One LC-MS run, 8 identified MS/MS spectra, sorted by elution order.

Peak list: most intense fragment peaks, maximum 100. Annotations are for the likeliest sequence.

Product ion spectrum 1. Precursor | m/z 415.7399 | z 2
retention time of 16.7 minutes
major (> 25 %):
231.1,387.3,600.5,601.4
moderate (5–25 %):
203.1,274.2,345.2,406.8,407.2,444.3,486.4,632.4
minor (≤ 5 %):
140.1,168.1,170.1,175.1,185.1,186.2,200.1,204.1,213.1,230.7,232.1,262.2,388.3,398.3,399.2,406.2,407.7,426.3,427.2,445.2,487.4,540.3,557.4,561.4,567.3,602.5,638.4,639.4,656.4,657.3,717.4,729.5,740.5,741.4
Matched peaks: y5 600.5 | b2 231.1 | y3 387.3 | y5 iso1 601.4 | a2 203.1 | b4 444.3 | precursor-H2O²⁺ 406.8 | y4 486.4 | y2 274.2 | b3 345.2 | b5 557.4 | y3 iso1 388.3 | y1 175.1 | b6 656.4 | y4 iso1 487.4 | b4 iso1 445.2 | b6 iso1 657.3
What it could be:
#1 TENVIVR - confident, 99%
Calculated monoisotopic mass: 829.4658 Da
Share of listed intensity explained: 81%

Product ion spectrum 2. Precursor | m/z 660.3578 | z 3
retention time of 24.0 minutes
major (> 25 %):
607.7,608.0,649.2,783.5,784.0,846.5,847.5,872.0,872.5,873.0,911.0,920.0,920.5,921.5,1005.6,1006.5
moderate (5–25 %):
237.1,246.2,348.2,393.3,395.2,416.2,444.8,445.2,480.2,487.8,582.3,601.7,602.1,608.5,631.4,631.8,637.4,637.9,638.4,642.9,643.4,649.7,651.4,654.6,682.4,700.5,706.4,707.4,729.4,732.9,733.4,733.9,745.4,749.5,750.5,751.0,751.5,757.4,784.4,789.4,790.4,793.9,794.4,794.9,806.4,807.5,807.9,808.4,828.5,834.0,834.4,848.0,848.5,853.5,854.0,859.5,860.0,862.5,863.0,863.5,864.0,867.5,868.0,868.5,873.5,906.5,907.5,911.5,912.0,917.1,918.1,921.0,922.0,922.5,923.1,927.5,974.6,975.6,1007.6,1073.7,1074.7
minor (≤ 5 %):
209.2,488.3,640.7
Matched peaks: y8 846.5 | y16²⁺ 872.0 | y8 iso1 847.5 | b9 1005.6 | b9 iso1 1006.5 | b8 906.5 | y9 974.6 | y12²⁺ 637.4 | b7 or y15²⁺ 807.5 | b7-H2O 789.4 | b4 480.2 | y9 iso1 975.6 | y14²⁺ 750.5 | b2 237.1 | b8 iso1 907.5 | b6 706.4 | y8-H2O 828.5 | b17²⁺ 917.1 | y10 1073.7 | b16²⁺ 867.5 | y10 iso1 1074.7 | y7 749.5 | y2 246.2 | y9²⁺ 487.8 | y3 393.3 | b6 iso1 707.4 | b3-H2O 348.2 | a2 209.2
What it could be:
#1 HVENPETVVKPGEAVFVK - confident, 99%
Calculated monoisotopic mass: 1978.0524 Da
Share of listed intensity explained: 36%

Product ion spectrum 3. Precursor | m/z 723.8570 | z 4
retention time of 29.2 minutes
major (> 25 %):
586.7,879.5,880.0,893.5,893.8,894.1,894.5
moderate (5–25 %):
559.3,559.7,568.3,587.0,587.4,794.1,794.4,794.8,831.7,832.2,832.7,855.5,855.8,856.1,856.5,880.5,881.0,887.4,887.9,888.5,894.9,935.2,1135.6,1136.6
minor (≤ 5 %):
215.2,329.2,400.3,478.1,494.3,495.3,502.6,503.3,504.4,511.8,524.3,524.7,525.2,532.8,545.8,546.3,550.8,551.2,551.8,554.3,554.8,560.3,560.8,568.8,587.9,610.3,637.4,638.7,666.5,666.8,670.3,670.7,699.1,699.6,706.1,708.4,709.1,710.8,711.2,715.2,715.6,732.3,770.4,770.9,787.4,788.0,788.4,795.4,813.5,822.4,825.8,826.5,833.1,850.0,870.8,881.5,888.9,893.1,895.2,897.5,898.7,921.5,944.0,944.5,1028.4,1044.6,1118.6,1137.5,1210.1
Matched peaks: y26³⁺ 893.8 | b9 893.5 | y16²⁺ 879.5 | y16³⁺ 586.7 | y24³⁺ 832.2 | y25³⁺ 855.8 | y23³⁺ 794.4 | b12 1135.6 | y10²⁺ 587.4 | b12²⁺ 568.3 | b12-H2O²⁺ 559.3 | b12 iso1 1136.6 | y14²⁺ 787.4 | b4 400.3 | b12-NH3 1118.6
What it could be:
#1 TLNALADHGNGAPSIEGTFEESHAVINK - confident, 99%
Calculated monoisotopic mass: 2891.4050 Da
Share of listed intensity explained: 44%

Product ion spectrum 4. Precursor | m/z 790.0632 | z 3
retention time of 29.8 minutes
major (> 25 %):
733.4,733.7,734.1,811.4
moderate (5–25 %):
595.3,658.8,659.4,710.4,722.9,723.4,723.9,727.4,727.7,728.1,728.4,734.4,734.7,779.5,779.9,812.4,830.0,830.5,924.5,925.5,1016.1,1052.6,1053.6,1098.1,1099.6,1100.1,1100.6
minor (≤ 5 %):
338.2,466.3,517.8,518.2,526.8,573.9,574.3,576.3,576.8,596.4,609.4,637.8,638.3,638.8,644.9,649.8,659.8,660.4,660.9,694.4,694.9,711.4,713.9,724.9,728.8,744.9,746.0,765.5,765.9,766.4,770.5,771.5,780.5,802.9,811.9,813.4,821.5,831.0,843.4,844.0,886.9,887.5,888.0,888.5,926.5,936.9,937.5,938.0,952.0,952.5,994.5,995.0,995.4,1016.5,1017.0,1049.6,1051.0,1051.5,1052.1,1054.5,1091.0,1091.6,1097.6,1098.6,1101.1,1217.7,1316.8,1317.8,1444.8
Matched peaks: y19³⁺ 733.7 | y6 811.4 | y7 924.5 | b14²⁺ 722.9 | y5 710.4 | b15²⁺ 779.5 | y8 1052.6 | y19²⁺ 1099.6 | b16²⁺ 830.0 | y8 iso1 1053.6 | y7 iso1 925.5 | b19²⁺ 1016.1 | y4 595.3 | b13 1316.8 | y17²⁺ 994.5 | y5 iso1 711.4 | b17²⁺ 887.5 | y16²⁺ 936.9 | b12 1217.7 | b20²⁺ 1097.6 | b13 iso1 1317.8 | y2 338.2 | b18²⁺ 952.0 | y3 466.3 | b12²⁺ 609.4 | y4 iso1 596.4 | b10 1049.6
What it could be:
#1 GLPIDTSVHEPAVQLTDEQYR - confident, 99%
Calculated monoisotopic mass: 2367.1707 Da
Share of listed intensity explained: 39%

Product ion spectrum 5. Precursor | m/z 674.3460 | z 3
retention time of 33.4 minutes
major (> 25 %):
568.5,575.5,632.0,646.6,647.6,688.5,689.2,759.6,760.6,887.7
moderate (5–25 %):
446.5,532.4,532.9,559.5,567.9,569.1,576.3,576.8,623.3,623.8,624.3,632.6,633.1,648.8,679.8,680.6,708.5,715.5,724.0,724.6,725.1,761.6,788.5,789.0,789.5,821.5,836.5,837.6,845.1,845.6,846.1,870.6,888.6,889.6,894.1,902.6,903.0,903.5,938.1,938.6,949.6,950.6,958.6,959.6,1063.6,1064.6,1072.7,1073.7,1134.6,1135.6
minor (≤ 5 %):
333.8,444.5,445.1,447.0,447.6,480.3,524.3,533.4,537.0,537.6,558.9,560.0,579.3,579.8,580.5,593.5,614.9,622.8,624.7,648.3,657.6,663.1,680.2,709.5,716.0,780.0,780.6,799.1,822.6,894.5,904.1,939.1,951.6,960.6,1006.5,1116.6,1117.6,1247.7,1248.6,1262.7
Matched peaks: y6 646.6 | y7 759.6 | b12²⁺ 688.5 | y5 575.5 | y8 887.7 | y6 iso1 647.6 | b11²⁺ 632.0 | y7 iso1 760.6 | b7 836.5 | b10²⁺ 567.9 | y9 958.6 | y8 iso1 888.6 | b8 949.6 | b13²⁺ 724.0 | b16²⁺ 902.6 | y10 1072.7 | b15²⁺ 845.1 | y5 iso1 576.3 | b9 1063.6 | b14²⁺ 788.5 | b6 708.5 | b10 1134.6 | b7 iso1 837.6 | y9 iso1 959.6 | b8 iso1 950.6 | y10 iso1 1073.7 | b9 iso1 1064.6 | y8-NH3 870.6 | b10 iso1 1135.6 | b9²⁺ 532.4 | y10²⁺ 537.0 | b6 iso1 709.5 | y12²⁺ 657.6 | b5 579.3 | b11 1262.7 | y11²⁺ 593.5
What it could be:
#1 KSSFEEQLNAQLAELDAK - confident, 99%
Calculated monoisotopic mass: 2020.0113 Da
Share of listed intensity explained: 59%

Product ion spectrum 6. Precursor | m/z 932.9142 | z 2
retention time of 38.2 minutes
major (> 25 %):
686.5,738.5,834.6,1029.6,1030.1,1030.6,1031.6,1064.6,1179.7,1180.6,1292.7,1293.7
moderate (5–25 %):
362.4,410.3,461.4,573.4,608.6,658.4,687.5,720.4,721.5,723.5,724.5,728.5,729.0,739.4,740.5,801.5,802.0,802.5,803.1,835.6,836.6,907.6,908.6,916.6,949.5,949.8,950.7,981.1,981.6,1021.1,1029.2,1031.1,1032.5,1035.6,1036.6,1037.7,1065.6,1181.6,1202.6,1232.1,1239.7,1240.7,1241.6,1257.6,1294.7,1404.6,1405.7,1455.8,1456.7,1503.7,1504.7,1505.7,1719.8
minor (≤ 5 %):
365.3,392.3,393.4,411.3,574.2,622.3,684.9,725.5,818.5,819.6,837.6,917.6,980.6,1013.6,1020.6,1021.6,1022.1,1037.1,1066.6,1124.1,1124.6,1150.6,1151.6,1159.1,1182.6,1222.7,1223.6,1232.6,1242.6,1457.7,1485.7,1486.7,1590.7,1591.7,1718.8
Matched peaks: y11 1179.7 | y12 1292.7 | y8 834.6 | y11 iso1 1180.6 | y12 iso1 1293.7 | y10 1064.6 | b5 686.5 | b8 1031.6 | b12 1503.7 | y13 1455.8 | b12 iso1 1504.7 | b4 573.4 | y14²⁺ 802.0 | y8 iso1 835.6 | y13 iso1 1456.7 | b3 410.3 | y4 362.4 | y10 iso1 1065.6 | b8 iso1 1032.5 | b5 iso1 687.5 | y9 949.5 | b6 801.5 | y7-NH3 720.4 | y5 461.4 | b11 1404.6 | y6 608.6 | b7 916.6 | b11 iso1 1405.7 | y13²⁺ 728.5 | b10-H2O 1239.7 | a5 658.4 | y7-NH3 iso1 721.5 | b10 1257.6 | b13 iso1 1591.7 | b13 1590.7 | b8-H2O 1013.6 | b3 iso1 411.3 | b12-H2O 1485.7 | b15 1718.8 | b12-H2O iso1 1486.7 | b4 iso1 574.2 | b7 iso1 917.6 | b3-H2O 392.3
What it could be:
#1 DFFYLDDDPEFVSGAK - confident, 99%
Calculated monoisotopic mass: 1863.8203 Da
Share of listed intensity explained: 59%

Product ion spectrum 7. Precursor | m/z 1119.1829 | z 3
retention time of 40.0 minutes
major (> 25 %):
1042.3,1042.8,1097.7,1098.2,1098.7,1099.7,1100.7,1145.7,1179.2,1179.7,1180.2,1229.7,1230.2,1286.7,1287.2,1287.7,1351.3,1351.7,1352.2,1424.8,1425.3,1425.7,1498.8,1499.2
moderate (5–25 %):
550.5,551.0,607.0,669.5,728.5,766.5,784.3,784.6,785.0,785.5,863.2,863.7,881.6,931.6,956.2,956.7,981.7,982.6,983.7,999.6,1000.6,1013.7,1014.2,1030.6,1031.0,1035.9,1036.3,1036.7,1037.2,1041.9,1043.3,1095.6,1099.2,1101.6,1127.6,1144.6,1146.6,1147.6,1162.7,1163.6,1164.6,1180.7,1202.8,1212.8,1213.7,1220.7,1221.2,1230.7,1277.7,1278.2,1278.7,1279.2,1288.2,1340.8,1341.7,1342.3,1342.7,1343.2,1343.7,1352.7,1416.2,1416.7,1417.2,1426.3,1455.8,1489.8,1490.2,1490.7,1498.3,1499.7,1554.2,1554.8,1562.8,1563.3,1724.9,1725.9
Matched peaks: y9 1099.7 | y20²⁺ 1097.7 | y21²⁺ 1179.2 | y23²⁺ or b23²⁺ 1286.7 | y24²⁺ 1351.3 | y25²⁺ 1424.8 | y9 iso1 1100.7 | y22²⁺ 1229.7 | b9 1162.7 | y26²⁺ 1498.3 | y9²⁺ 550.5 | b9 iso1 1163.6 | y24-H2O²⁺ 1342.3 | y15²⁺ 863.2 | y17²⁺ 956.2 | y13²⁺ 785.0 | y15 1724.9 | y6 or b6 784.3 | y7 931.6 | y10 1212.8 | y11 1340.8 | y15 iso1 1725.9 | y27³⁺ 1041.9 | y12 1455.8 | y12²⁺ 728.5 | y18²⁺ 1013.7 | y10 iso1 1213.7 | y10²⁺ 607.0 | y22-H2O²⁺ 1220.7 | y11 iso1 1341.7
What it could be:
#1 TMQFFENTYPADADGVLDQLPAFDEEVHR - confident, 99%
Calculated monoisotopic mass: 3354.5139 Da
Share of listed intensity explained: 31%

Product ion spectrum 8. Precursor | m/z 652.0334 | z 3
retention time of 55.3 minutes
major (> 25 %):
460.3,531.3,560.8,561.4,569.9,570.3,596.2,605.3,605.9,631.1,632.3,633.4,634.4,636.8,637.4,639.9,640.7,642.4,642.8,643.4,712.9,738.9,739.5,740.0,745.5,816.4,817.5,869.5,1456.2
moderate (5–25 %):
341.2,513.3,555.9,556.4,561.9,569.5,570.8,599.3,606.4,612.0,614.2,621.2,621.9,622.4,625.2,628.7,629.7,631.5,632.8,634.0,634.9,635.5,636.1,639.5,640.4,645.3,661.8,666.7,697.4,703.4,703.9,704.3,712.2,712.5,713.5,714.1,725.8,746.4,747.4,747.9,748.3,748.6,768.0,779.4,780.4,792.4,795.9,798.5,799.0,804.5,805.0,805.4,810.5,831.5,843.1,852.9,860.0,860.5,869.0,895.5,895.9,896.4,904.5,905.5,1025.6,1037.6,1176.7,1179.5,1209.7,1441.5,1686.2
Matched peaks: y8 816.4 | b11²⁺ 569.9 | b15-H2O²⁺ 738.9 | y6 632.3 | y8 iso1 817.5 | b12²⁺ 605.3 | y4 460.3 | b11-H2O²⁺ 560.8 | y5 531.3 | y7 745.5 | b14²⁺ 712.9 | b18-H2O²⁺ 895.5 | b18²⁺ 904.5 | b10 1025.6 | b7 697.4 | b10²⁺ or y5-H2O 513.3 | a6 556.4 | b16²⁺ 805.0 | b14-H2O²⁺ 703.4 | b8 810.5 | b17²⁺ 869.0 | b15²⁺ 747.9 | y8-H2O 798.5 | b4 341.2 | b17-H2O²⁺ 860.0 | b12 1209.7 | b13²⁺ 661.8
What it could be:
#1 GALVQDIINTIALTAIEAQ - fairly confident, 90%
Calculated monoisotopic mass: 1953.0783 Da
Share of listed intensity explained: 34%

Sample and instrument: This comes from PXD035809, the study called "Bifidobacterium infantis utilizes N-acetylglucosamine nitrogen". The study's record names Bifidobacterium longum subsp. infantis and Bifidobacterium longum subsp. infantis ATCC 15697 = JCM 1222 = DSM 20088. Mid-exponential cell pellets, PBS-washed, lysed in SDS and sonicated; S-Trap reduction, alkylation and trypsin digestion; ZipTip C18 cleanup; Easy-nLC 1000 nanoLC on Orbitrap Fusion, label-free, PEAKS search with 15N as a variable modification. Experimental condition: strain: ATCC 15697 (UMA 272); material: cells; medium: modified MRS with L-cysteine 0.03% only; time: mid-exponential phase. Enzyme used for proteolysis: trypsin. Mass spectrometer used: Orbitrap Fusion. Fragment masses are of low resolution, good to about 0.5 m/z.